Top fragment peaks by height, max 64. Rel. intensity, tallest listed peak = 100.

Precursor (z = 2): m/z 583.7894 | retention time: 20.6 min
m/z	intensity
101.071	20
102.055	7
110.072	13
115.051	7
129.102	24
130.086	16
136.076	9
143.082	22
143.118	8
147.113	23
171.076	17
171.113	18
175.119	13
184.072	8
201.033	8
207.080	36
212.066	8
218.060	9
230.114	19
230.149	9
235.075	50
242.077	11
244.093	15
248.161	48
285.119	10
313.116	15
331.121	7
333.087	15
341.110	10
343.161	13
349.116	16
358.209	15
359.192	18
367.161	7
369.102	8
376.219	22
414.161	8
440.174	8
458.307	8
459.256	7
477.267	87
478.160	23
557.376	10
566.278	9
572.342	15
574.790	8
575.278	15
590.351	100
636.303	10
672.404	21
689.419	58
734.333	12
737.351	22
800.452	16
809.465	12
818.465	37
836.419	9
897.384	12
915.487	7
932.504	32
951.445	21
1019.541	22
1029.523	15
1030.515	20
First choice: M[+15.9949]SNEVLTQTK
Reliability: near certain
PTMs: oxidation on M1
Chemical formula: C47H83N13O19S
Calculated mass: 1165.5649 Da
Mass error: -0.5 ppm
Explained intensity: 68%
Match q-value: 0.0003
Species: Bacillus amyloliquefaciens
Measured neutral mass: 1165.564 Da
Stretches of unproven order: none
Annotated peaks:
- 147.113: y1 +K
- 248.161: y2 +T
- 376.219: y3 +Q
- 477.267: y4 +T
- 590.351: y5 +L
- 689.419: y6 +V
- 818.465: y7 +E
- 932.504: y8 +N
- 1019.541: y9 +S
- 235.075: b2 +M[+15.9949]S
- 349.116: b3 +N
- 478.160: b4 +E
- 129.102: y1-H2O
- 130.086: y1-NH3
- 230.149: y2-H2O
- 358.209: y3-H2O
- 359.192: y3-NH3
- 459.256: y4-H2O
- 572.342: y5-H2O
- 800.452: y7-H2O
- 915.487: y8-NH3
- 171.076: b2-CH4SO
- 285.119: b3-CH4SO
- 414.161: b4-CH4SO
- 207.080: a2
- 574.790: precursor-H2O++
- 575.278: precursor-NH3++
- 230.114: TQ internal
- 244.093: NE internal
- 343.161: NEV internal
- 101.071: Imm-Q
- 102.055: Imm-E

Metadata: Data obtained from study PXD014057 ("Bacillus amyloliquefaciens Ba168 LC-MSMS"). The sample was sourced from Bacillus amyloliquefaciens. Recorded for this sample: strain: Ba168 (CGMCC 6462); material: culture supernatant proteins; medium: inorganic nitrogen medium (glucose, ammonium sulfate); time: 72 h; extract: ammonium sulfate precipitate, tryptic digest. Proteins were digested with trypsin. The mass spectrometer used for acquisition was Q Exactive.